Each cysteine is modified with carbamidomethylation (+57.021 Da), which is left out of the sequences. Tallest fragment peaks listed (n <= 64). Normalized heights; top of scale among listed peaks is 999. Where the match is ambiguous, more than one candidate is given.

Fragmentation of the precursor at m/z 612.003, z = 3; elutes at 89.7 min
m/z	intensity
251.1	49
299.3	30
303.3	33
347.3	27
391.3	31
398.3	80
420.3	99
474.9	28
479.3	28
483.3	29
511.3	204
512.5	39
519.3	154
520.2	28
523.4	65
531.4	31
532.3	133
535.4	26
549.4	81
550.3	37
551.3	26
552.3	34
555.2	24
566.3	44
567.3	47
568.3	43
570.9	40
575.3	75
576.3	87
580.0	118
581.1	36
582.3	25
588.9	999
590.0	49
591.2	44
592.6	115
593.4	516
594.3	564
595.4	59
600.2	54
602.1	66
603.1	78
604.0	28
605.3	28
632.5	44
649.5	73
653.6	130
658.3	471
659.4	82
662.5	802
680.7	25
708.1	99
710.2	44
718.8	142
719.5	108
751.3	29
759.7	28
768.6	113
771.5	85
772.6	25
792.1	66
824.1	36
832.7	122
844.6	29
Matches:
1) GIQVLFLDNDSLVSVSK [99%]
Elemental formula: C82H136N20O27 | Calculated mass: 1832.9884 Da | Explained intensity: 59% | Source protein: DNA gyrase subunit A (gyrA, O51396)
Interpreted peaks:
- 420.3: y4+
- 519.3: y5+
- 632.5: y6+
- 719.5: y7+
- 474.9: y9++
- 532.3: y10++
- 588.9: y11++
- 662.5: y12++
- 718.8: y13++
- 768.6: y14++
- 832.7: y15++
- 299.3: b3+
- 398.3: b4+
- 511.3: b5+
- 771.5: b7+
- 708.1: b13++
- 580.0: y11-H2O++
- 653.6: y12-H2O++
- 549.4: b10-H2O++
- 658.3: b6+ or b12++
- 520.2: y5+ iso1
- 772.6: b7+ iso1

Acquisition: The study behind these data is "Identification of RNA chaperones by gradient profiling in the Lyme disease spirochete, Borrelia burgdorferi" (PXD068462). Species of origin: Borreliella burgdorferi. Sample conditions: run type: fraction series; strain: B31-5A4; material: cell lysate; medium: BSK-II medium; extract: glycerol gradient 10-40% fraction; fraction: fraction 5. Proteins were digested with trypsin. Fragmentation: CID; instrument: LTQ Orbitrap Velos. MS2 resolution: low (0.5 m/z tolerance).